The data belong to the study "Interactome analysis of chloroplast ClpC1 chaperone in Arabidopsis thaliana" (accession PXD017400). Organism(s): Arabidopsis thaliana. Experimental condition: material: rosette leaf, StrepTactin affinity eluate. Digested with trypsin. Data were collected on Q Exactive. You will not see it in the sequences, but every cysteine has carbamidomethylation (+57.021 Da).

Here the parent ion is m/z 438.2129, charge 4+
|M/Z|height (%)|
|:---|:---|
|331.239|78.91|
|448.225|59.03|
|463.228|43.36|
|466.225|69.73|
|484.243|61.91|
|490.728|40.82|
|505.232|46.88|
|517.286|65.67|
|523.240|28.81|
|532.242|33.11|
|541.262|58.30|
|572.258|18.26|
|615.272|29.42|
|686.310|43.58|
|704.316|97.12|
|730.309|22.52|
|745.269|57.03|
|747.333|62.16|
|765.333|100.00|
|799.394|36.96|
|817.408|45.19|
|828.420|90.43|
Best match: EKYETNPALYGELAK + an aluminium ion in place of three protons (+23.958 Da) (site open)
Probability: 40%
Observed mass: 1748.822 Da
Explained peaks:
331.239	y_3+
466.225	y_4-H2O+
484.243	y_4+
523.240	y_5-H2O+
532.242	b_4-H2O+
541.262	y_5+
686.310	y_6-H2O+
704.316	y_6+
747.333	b_6-H2O+
765.333	b_6+
799.394	y_7-H2O+
817.408	y_7+